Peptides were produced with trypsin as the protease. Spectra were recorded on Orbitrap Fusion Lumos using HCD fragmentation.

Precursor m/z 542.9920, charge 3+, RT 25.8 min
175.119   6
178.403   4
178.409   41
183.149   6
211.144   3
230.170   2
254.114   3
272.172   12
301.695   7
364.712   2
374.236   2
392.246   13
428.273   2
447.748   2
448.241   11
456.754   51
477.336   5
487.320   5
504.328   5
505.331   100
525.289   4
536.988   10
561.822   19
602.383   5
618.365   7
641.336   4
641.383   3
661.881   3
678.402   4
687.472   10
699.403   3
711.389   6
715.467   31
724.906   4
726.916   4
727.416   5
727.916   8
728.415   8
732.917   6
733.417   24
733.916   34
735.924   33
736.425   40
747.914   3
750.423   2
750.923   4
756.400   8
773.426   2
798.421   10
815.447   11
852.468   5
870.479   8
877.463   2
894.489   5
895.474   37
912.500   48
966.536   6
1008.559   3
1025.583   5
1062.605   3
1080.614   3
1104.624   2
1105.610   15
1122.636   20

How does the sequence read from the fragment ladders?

Neutral mass 1625.954 Da (precursor m/z 542.9920, 3+).

Take water plus a proton (19.018) as the start and read the y series from the C-terminus:
y1 175.119: +156.101 = R
y2 272.172: +97.053 = P
y3 428.273: +156.101 = R
y5 641.383: +213.110 = possibly G + R, or N + V
y6 728.415: +87.032 = S
y7 815.447: +87.032 = S
y8 912.500: +97.053 = P
y9 1025.583: +113.083 = L/I
y10 1122.636: +97.053 = P
Last y -> MH+ (whole peptide): 504.33 = possibly L/I + S, or T + V, after taking off the terminal +304.21

b ions: N-terminus first, starting mass one proton (1.007):
b1 392.246: +391.239 = S with the terminal +304.21
b2 505.331: +113.085 = L/I
b3 602.383: +97.052 = P
b4 715.467: +113.084 = L/I

So far the sequence reads [+304.2071]-SLPLPSS{213.110}RPR, with masses in place of the unread parts. Leu and Ile weigh the same, so both are written L.

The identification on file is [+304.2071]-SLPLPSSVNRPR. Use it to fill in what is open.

213.110 = VN (calculated 213.111)
Calculated mass 1625.954 Da; observed 1625.954 Da.

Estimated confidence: confident, 99%
Peak assignments: 175.119 (y(1)) | 183.149 (int(LP-CO)) | 211.144 (int(LP)) | 272.172 (y(2)) | 364.712 (y(6)++) | 392.246 (b(1)) | 428.273 (y(3)) | 447.748 (y(8)-H2O++) | 448.241 (y(8)-NH3++) | 456.754 (y(8)++) | 477.336 (a(2)) | 487.320 (b(2)-H2O) | 505.331 (b(2)) | 525.289 (y(4)-NH3) | 536.988 (parent-H2O+++) | 561.822 (y(10)++) | 602.383 (b(3)) | 618.365 (y(11)++) | 641.336 (int(PSSVNR)) | 641.383 (y(5)) | 678.402 (b(10)++) | 687.472 (a(4)) | 711.389 (y(6)-NH3) | 715.467 (b(4)) | 728.415 (y(6)) | 798.421 (y(7)-NH3) | 815.447 (y(7)) | 894.489 (y(8)-H2O) | 895.474 (y(8)-NH3) | 912.500 (y(8)) | 1008.559 (y(9)-NH3) | 1025.583 (y(9)) | 1104.624 (y(10)-H2O) | 1105.610 (y(10)-NH3) | 1122.636 (y(10))